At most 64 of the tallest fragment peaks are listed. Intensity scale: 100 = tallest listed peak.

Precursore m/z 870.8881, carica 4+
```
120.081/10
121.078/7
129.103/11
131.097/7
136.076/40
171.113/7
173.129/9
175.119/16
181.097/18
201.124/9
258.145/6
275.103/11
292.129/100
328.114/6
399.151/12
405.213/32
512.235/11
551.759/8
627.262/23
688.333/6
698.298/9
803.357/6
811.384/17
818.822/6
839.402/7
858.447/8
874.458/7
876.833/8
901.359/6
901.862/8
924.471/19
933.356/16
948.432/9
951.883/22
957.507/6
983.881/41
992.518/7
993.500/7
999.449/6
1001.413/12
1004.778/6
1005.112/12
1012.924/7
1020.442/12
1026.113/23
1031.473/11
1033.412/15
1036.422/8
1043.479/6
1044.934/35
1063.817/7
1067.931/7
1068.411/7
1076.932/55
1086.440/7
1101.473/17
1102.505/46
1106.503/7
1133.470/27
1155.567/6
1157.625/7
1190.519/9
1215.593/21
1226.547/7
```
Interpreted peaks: 292.129 is b(2); 1076.932 is y(17)²⁺; 1102.505 is b(10); 983.881 is y(15)²⁺; 136.076 is immonium Y; 1044.934 is y(17)-CH4SO²⁺; 405.213 is b(3); 1133.470 is y(18)²⁺; 627.262 is internal PGEDLD; 1026.113 is y(26)³⁺; 951.883 is y(15)-CH4SO²⁺; 1215.593 is b(11); 1101.473 is y(18)-CH4SO²⁺; 933.356 is y(14)²⁺; 175.119 is y(1); 1033.412 is y(16)²⁺; 399.151 is internal PGED; 1001.413 is y(16)-CH4SO²⁺; 1031.473 is b(9); 275.103 is b(2)-NH3; 512.235 is internal PGEDL; 201.124 is internal IS; 173.129 is internal IS-CO; 901.862 is y(14)-CH4SO²⁺ M+1; 1063.817 is y(27)³⁺; 1068.411 is y(17)-NH3²⁺; 1086.440 is y(8)-CH4SO; 1067.931 is y(17)-H2O²⁺; 1106.503 is y(28)³⁺; 688.333 is b(6); 901.359 is y(14)-CH4SO²⁺; 803.357 is b(7); 818.822 is y(12)²⁺
Suggested sequence: YQLPGEDLDALISVTNDEDLEHM(ox)M(ox)HEYDR
P(correct): 0.99
Modified residues: oxidation on M23 and oxidation on M24
Molecular formula: C147H222N38O56S2
Mass error: +2.9 ppm
Share of listed intensity explained: 71%
Observed mass: 3479.523 Da
Residues the ladder does not order: P4-E6, L8-D9, N16-D17, E18-D28

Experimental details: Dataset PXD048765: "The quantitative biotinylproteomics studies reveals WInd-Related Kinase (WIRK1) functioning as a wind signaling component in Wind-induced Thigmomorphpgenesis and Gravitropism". Species of origin: Arabidopsis thaliana. Spectra from Orbitrap Fusion Lumos.